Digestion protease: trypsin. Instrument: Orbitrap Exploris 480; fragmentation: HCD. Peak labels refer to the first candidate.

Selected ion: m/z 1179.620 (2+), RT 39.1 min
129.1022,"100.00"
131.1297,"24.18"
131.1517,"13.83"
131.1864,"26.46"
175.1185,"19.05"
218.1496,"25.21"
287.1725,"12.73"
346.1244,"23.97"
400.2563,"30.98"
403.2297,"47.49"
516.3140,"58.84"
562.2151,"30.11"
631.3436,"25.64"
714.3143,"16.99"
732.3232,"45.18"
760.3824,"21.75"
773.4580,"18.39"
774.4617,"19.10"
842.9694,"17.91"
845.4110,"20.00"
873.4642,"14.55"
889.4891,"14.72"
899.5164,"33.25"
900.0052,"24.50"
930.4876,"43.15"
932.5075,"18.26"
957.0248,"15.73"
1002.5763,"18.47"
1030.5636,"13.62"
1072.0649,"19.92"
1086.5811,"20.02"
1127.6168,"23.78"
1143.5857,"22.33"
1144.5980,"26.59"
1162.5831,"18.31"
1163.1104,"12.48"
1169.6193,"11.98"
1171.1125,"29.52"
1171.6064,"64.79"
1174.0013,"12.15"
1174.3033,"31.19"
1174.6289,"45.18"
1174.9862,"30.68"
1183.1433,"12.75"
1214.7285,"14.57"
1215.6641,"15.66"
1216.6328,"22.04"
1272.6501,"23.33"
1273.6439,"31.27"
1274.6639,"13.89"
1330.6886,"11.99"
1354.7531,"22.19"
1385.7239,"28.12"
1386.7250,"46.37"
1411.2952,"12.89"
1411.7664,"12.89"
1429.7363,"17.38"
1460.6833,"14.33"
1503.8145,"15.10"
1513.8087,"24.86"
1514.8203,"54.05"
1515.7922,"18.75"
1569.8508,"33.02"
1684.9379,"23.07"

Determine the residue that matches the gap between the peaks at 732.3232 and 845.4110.
A difference of 113.0878 is observed; it matches leucine or isoleucine (L/I), residue mass 113.0841.

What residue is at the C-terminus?
Lysine, symbol K.

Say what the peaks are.
129.1022,y1-H2O
1171.6064,precursor-NH3 2+ isotope
516.3140,y5
403.2297,y4
1386.7250,y13 isotope
732.3232,b7
930.4876,y9
1273.6439,y12 isotope
562.2151,b5
1171.1125,precursor-NH3 2+
1385.7239,y13
1144.5980,y11 isotope
631.3436,y6
218.1496,y2
1513.8087,y14
346.1244,int(TED)
1272.6501,y12
1143.5857,y11
760.3824,y7
1086.5811,b10
845.4110,b8
714.3143,b7-H2O
873.4642,y8

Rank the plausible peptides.
CITEDLGIKLENVGIEDLGQAK, probability 99%